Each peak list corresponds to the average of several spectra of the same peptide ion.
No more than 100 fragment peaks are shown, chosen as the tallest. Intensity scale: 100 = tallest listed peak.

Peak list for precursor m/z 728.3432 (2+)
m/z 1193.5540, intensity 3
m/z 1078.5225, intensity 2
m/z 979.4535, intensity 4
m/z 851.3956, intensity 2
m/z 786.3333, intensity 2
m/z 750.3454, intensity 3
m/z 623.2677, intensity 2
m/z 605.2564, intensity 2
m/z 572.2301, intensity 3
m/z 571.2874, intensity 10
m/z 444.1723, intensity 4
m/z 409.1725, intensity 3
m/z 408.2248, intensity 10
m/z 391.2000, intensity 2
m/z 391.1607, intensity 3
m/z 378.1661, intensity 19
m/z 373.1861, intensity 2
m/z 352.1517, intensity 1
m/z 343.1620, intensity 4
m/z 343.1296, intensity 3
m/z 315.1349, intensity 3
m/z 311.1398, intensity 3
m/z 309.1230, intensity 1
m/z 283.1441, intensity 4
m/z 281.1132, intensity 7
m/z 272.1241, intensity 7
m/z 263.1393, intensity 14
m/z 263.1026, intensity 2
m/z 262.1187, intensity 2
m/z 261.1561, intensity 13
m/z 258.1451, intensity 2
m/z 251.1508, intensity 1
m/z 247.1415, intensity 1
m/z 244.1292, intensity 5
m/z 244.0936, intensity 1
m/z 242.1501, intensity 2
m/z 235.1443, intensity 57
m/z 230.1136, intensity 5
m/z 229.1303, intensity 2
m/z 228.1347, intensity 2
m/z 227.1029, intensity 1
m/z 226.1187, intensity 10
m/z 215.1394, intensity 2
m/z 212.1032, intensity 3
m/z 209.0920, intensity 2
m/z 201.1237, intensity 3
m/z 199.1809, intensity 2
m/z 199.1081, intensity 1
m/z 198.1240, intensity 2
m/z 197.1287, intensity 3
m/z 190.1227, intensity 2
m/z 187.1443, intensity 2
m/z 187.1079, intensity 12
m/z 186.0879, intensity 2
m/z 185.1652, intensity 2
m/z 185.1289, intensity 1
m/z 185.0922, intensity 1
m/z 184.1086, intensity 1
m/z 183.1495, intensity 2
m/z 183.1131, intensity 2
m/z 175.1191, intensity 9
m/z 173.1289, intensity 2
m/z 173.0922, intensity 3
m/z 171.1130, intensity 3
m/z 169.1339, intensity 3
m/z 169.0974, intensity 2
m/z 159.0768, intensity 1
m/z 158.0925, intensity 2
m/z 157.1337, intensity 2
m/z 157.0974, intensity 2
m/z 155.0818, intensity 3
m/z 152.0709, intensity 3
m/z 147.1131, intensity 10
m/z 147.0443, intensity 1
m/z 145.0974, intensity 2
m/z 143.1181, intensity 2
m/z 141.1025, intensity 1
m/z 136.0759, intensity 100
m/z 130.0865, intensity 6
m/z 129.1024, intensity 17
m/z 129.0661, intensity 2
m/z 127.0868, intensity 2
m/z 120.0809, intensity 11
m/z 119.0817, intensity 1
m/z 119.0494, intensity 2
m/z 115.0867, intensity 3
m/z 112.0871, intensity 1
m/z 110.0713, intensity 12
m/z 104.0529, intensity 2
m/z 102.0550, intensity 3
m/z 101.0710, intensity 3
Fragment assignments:
136.08  Imm-Y
235.14  a2
378.17  b3
129.10  y1-H2O
263.14  b2
261.16  y2
120.08  Imm-F
408.22  y3
147.11  y1
571.29  y4
272.12  int DVG
281.11  int TY(+15.99)
130.09  y1-NH3
244.13  y2-NH3
230.11  int GAT
283.14  int YF-CO
979.45  y8
343.16  int DVGA
444.17  int TY(+15.99)Y
212.10  int GAT-H2O
311.14  int YF
343.13  int Y(+15.99)Y
173.09  int AT
101.07  int GA-CO
315.13  int Y(+15.99)Y-CO
155.08  int AT-H2O
1193.55  y10
409.17  int GATY(+15.99)
750.35  y5
851.40  y6
263.10  int TY(+15.99)-H2O
228.13  int VGA
157.10  int VG
129.07  int GA
391.20  y3-NH3
1078.52  y9
262.12  int FN
145.10  int AT-CO
352.15  int ATY(+15.99)
First choice: YVDVGATY(+15.99)YFNK
Confidence: 0.99
Modifications: oxidation on Y8 | Calculated monoisotopic mass: 1454.6718 Da | Explained intensity: 72% | Bond coverage: 9 of 11 | Order not shown by the fragments: Y1-V2, G5-A6

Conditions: Sampled organism(s): Escherichia coli. Dissociation method: HCD.